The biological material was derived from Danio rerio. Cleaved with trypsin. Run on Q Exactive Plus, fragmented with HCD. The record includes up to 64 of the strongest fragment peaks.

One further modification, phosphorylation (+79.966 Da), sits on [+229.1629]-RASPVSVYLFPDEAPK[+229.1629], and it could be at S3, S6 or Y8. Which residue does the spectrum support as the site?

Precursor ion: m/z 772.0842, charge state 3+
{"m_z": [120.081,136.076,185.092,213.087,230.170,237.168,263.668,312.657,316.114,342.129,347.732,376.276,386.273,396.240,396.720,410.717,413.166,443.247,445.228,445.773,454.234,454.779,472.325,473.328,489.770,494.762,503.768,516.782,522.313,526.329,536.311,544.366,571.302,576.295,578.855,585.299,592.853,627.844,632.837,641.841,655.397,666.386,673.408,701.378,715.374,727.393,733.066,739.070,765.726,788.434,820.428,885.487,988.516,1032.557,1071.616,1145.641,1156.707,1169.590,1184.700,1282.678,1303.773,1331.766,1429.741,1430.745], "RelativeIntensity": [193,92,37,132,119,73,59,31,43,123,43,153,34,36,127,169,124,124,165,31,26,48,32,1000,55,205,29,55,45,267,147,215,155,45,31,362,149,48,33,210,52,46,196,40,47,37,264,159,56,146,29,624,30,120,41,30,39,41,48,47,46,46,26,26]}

The residue carrying it is S3: [+229.1629]-RAS[+79.9663]PVSVYLFPDEAPK[+229.1629]. ion(s): b_3++ at 312.657, b_5++ at 410.717 and b_5 at 820.428 | fits: S3 | does not fit: S6. The fragment evidence, b_3++ at 312.657, b_5++ at 410.717 and b_7++ at 503.768, agrees with S3 but not with Y8.

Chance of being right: 90%
Peaks accounted for:
- 120.081: immonium F
- 136.076: immonium Y
- 185.092: int PD-CO
- 213.087: int PD
- 230.170: tag ion
- 237.168: y_2++
- 263.668: b_3-H3PO4++
- 312.657: b_3++
- 316.114: int DEA
- 342.129: int PDE
- 376.276: y_1
- 386.273: b_1
- 410.717: b_5++
- 413.166: int PDEA
- 443.247: y_6++
- 445.228: b_6-H2O++
- 454.234: b_6++
- 454.779: b_7-H3PO4++
- 473.328: y_2
- 494.762: b_7-H2O++
- 503.768: b_7++
- 516.782: y_7++
- 526.329: b_3-H3PO4
- 536.311: b_8-H3PO4++
- 544.366: y_3
- 576.295: b_8-H2O++
- 585.299: b_8++
- 592.853: b_9-H3PO4++
- 632.837: b_9-H2O++
- 641.841: b_9++
- 655.397: y_4-H2O
- 666.386: b_10-H3PO4++
- 673.408: y_4
- 715.374: b_10++
- 788.434: y_5
- 820.428: b_5
- 885.487: y_6
- 988.516: b_7-H2O
- 1032.557: y_7
- 1071.616: b_8-H3PO4
- 1145.641: y_8
- 1169.590: b_8
- 1184.700: b_9-H3PO4
- 1282.678: b_9
- 1331.766: b_10-H3PO4
- 1429.741: b_10
- 1430.745: b_10 isotope